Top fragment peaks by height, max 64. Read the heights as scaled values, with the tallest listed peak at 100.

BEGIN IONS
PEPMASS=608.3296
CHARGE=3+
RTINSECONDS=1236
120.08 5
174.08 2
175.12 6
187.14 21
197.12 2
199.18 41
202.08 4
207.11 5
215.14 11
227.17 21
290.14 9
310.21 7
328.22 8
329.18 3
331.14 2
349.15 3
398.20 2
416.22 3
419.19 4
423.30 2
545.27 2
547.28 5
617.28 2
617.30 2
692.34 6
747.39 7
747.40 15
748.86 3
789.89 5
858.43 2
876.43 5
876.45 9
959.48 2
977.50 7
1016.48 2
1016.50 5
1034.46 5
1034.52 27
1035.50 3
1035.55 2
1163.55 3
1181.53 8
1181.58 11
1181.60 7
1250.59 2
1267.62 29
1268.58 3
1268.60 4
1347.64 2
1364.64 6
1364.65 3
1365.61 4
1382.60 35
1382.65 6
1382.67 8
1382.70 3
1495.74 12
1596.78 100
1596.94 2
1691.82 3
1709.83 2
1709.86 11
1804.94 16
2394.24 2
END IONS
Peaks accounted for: y1 175.12; y2 290.14; y3 419.19; y4 547.28; y6 747.40; y7 876.45; y8 977.50; y9 1034.52; y10 1181.58; y11 1268.60; y12 1382.65; y13 1495.74; y14 1596.78; y15 1709.86; b2 227.17; b3 328.22; y5-NH3 617.28; y7-H2O 858.43; y8-H2O 959.48; y9-H2O 1016.50; y10-H2O 1163.55; y11-H2O 1250.59; y12-H2O 1364.65; y12-NH3 1365.61; y14-H2O^2+ 789.89; y15-H2O 1691.82; b3-H2O 310.21; b4-H2O 423.30; a2 199.18; int. NS-CO 174.08; int. IT-CO 187.14; int. IT-H2O 197.12; int. NS 202.08; int. IT 215.14; int. TIN 329.18; int. NSF-H2O 331.14; int. NSF 349.15; int. TINS 416.22; F immonium 120.08
Best hit: IITINSFGTELSKEDR, probability 50% or IITLNSFGTELSKEDR, probability 50%
Mass alone cannot separate the I and L versions.
Neutral mass: 1821.967 Da

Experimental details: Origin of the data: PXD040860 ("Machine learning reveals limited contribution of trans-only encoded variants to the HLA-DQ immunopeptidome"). This one is from Homo sapiens. Recorded for this sample: run type: fraction series; strain: IHW09061; material: HLA-homozygous B lymphoblastoid cells; medium: RPMI with 15% fetal bovine serum and sodium pyruvate; extract: HLA-DQ-bound peptides (SPVL3 antibody affinity eluate); fraction: RP-HPLC fraction 22. Proteolytic digestion was not part of the sample preparation. The peptides were measured on TripleTOF 5600.